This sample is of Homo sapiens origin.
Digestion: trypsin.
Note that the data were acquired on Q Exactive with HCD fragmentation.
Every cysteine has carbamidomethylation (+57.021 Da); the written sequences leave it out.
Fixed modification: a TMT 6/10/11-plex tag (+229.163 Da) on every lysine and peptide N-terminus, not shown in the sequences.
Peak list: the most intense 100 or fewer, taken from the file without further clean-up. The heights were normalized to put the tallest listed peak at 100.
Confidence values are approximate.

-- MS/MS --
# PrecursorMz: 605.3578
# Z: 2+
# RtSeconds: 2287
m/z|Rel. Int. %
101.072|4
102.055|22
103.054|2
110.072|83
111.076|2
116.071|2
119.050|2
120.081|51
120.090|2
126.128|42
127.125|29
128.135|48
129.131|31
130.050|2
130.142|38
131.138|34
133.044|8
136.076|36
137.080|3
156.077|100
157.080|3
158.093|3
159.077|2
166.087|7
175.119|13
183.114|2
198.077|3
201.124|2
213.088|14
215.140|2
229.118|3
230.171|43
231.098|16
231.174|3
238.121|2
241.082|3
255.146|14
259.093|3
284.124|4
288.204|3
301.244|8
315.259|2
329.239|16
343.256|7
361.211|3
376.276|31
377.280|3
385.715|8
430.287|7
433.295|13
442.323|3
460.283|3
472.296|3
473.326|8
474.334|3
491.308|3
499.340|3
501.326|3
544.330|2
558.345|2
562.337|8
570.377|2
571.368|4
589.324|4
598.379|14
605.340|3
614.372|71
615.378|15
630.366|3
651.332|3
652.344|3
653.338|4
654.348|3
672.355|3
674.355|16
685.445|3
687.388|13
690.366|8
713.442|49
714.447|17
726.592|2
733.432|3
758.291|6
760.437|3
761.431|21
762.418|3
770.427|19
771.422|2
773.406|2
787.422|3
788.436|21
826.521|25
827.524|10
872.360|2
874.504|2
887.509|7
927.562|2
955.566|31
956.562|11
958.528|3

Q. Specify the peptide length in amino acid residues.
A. A total of 9 residues.

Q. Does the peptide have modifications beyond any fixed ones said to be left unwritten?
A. Negative.

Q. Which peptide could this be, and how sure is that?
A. VLGDVIEVH (confidence 99%)

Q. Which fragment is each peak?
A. [(156.077, "y1"), (110.072, "immonium H"), (614.372, "b4"), (713.442, "b5"), (128.135, "reporter"), (230.171, "intact tag"), (126.128, "reporter"), (130.142, "reporter"), (131.138, "reporter"), (955.566, "b7"), (129.131, "reporter"), (127.125, "reporter"), (826.521, "b6"), (102.055, "immonium E"), (714.447, "b5 isotope"), (329.239, "b1"), (615.378, "b4 isotope"), (255.146, "y2"), (956.562, "b7 isotope"), (827.524, "b6 isotope"), (301.244, "a1"), (231.174, "intact tag isotope"), (442.323, "b2"), (685.445, "a5"), (229.118, "internal EV"), (157.080, "y1 isotope"), (111.076, "immonium H isotope"), (201.124, "internal EV-28")]

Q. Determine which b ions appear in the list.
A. b1, b2, b4, b5, b6 and b7.

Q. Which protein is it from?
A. Alpha-crystallin B chain (CRYAB, P02511), residues 93 to 101.